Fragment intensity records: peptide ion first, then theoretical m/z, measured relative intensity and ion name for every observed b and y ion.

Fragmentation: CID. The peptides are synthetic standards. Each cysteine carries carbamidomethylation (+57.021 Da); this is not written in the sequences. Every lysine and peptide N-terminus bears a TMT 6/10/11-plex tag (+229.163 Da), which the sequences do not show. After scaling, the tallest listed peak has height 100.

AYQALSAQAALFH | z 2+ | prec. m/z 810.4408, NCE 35
301.207 5 b1
303.145 29 y2
416.229 12 y3
464.271 10 b2
487.266 12 y4
558.303 24 y5
592.329 19 b3
663.366 31 b4
686.362 2 y6
757.399 7 y7
776.450 76 b5
844.431 14 y8
863.482 29 b6
934.520 26 b7
957.515 5 y9
1028.552 7 y10
1062.578 33 b8
1133.615 36 b9
1156.611 2 y11
1204.652 74 b10
1317.736 100 b11
1319.674 10 y12
1464.805 79 b12

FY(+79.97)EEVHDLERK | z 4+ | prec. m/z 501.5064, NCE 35
188.642 1 y1²⁺
258.839 2 y4³⁺
266.692 9 y2²⁺
331.213 1 y3²⁺
342.868 66 y6³⁺
376.276 53 y1
377.239 8 b1
387.755 37 y4²⁺
418.905 3 y8³⁺
445.269 43 y5²⁺
513.798 100 y6²⁺
532.377 4 y2
543.250 22 b10³⁺
557.744 9 b6²⁺
563.333 26 y7²⁺
615.258 31 b7²⁺
620.268 13 b2
627.854 8 y8²⁺
671.800 2 b8²⁺
692.375 2 y9²⁺
736.321 6 b9²⁺
749.311 16 b3
814.371 2 b10²⁺
878.353 32 b4
977.422 12 b5

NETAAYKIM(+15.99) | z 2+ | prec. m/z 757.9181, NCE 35
344.213 6 b1
473.256 17 b2
574.303 9 b3
618.853 64 b7²⁺
636.395 4 y3
645.341 9 b4
675.395 100 b8²⁺
716.378 17 b5
799.459 5 y4
870.496 5 y5
879.441 9 b6
941.533 4 y6
1042.580 10 y7
1171.623 2 y8

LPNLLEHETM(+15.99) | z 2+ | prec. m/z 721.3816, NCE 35
267.101 9 y2
343.254 14 b1
396.144 3 y3
523.813 36 b7²⁺
533.202 17 y4
554.350 2 b3
588.335 100 b8²⁺
638.859 77 b9²⁺
662.245 7 y5
667.434 11 b4
775.329 3 y6
780.518 23 b5
888.413 1 y7
909.561 55 b6
1046.620 17 b7
1099.509 16 y9
1175.662 10 b8

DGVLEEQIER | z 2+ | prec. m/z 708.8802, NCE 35
304.162 3 y2
345.197 51 b1
402.219 21 b2
417.246 4 y3
501.287 53 b3
545.304 55 y4
614.371 55 b4
674.347 70 y5
743.414 93 b5
803.389 22 y6
872.456 71 b6
916.473 53 y7
1000.515 62 b7
1015.542 14 y8
1072.563 100 y9
1113.599 32 b8
1242.641 66 b9

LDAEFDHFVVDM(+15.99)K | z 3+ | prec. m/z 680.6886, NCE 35
343.254 1 b1
369.207 3 y4²⁺
376.276 12 y1
458.281 12 b2
492.275 3 y6²⁺
523.311 30 y2
529.318 84 b3
560.805 14 y7²⁺
602.795 70 b8²⁺
618.318 3 y8²⁺
638.338 56 y3
652.330 100 b9²⁺
658.361 11 b4
691.852 5 y9²⁺
701.864 45 b10²⁺
737.406 55 y4
759.377 58 b11²⁺
791.892 11 y11²⁺
805.429 5 b5
832.895 11 b12²⁺
836.475 40 y5
849.406 3 y12²⁺
920.456 49 b6
983.543 12 y6
1057.515 10 b7